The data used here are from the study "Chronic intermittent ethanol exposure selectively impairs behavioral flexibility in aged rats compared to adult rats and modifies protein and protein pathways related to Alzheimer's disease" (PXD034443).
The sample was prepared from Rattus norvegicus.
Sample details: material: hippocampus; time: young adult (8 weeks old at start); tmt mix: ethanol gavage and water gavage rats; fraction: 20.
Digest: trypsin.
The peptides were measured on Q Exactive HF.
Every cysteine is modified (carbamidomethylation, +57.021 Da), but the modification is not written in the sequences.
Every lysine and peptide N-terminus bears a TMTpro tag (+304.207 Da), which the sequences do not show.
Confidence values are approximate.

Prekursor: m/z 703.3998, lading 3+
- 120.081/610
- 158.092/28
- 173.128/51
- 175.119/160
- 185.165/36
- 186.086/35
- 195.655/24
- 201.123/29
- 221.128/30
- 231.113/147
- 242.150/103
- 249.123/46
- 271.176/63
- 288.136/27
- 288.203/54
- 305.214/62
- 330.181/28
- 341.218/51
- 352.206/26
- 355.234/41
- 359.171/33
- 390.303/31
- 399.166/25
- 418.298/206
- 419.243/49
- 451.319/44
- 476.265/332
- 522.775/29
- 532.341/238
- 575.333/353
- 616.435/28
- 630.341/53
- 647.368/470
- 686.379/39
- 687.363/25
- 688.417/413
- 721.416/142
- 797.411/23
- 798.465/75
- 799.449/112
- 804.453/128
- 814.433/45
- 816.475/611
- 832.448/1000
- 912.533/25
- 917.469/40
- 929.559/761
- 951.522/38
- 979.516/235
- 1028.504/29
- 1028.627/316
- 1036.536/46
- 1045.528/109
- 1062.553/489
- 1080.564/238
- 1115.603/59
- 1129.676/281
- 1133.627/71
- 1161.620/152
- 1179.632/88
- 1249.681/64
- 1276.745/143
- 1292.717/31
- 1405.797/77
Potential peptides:
1. LNDGQFTVIQLVGMLR: near certain, 99%
Mass error: -0.4 ppm
Intensity explained: 89%
Bond coverage: 14 of 15
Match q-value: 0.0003
Observed mass: 2107.178 Da
Peak assignments:
- 120.081/610 [imm(F)]
- 158.092/28 [y1-NH3]
- 173.128/51 [int(TV-CO)]
- 175.119/160 [y1]
- 185.165/36 [unknown]
- 186.086/35 [int(GQ)]
- 195.655/24 [unknown]
- 201.123/29 [int(TV)]
- 221.128/30 [int(FT-CO)]
- 231.113/147 [int(FT-H2O)]
- 242.150/103 [int(IQ)]
- 249.123/46 [int(FT)]
- 271.176/63 [y2-NH3]
- 288.136/27 [int(VGM)]
- 288.203/54 [y2]
- 305.214/62 [tag ion]
- 330.181/28 [unknown]
- 341.218/51 [int(VIQ)]
- 352.206/26 [unknown]
- 355.234/41 [int(IQL)]
- 359.171/33 [unknown]
- 390.303/31 [a1]
- 399.166/25 [unknown]
- 418.298/206 [b1]
- 419.243/49 [y3]
- 451.319/44 [unknown]
- 476.265/332 [y4]
- 522.775/29 [unknown]
- 532.341/238 [b2]
- 575.333/353 [y5]
- 616.435/28 [unknown]
- 630.341/53 [b3-NH3]
- 647.368/470 [b3]
- 686.379/39 [b4-H2O]
- 687.363/25 [b4-NH3]
- 688.417/413 [y6]
- 721.416/142 [unknown]
- 797.411/23 [unknown]
- 798.465/75 [unknown]
- 799.449/112 [y7-NH3]
- 804.453/128 [a5]
- 814.433/45 [b5-H2O]
- 816.475/611 [y7]
- 832.448/1000 [b5]
- 912.533/25 [y8-NH3]
- 917.469/40 [unknown]
- 929.559/761 [y8]
- 951.522/38 [a6]
- 979.516/235 [b6]
- 1028.504/29 [unknown]
- 1028.627/316 [y9]
- 1036.536/46 [unknown]
- 1045.528/109 [unknown]
- 1062.553/489 [b7-H2O]
- 1080.564/238 [b7]
- 1115.603/59 [unknown]
- 1129.676/281 [y10]
- 1133.627/71 [unknown]
- 1161.620/152 [b8-H2O]
- 1179.632/88 [b8]
- 1249.681/64 [unknown]
- 1276.745/143 [y11]
- 1292.717/31 [b9]
- 1405.797/77 [unknown]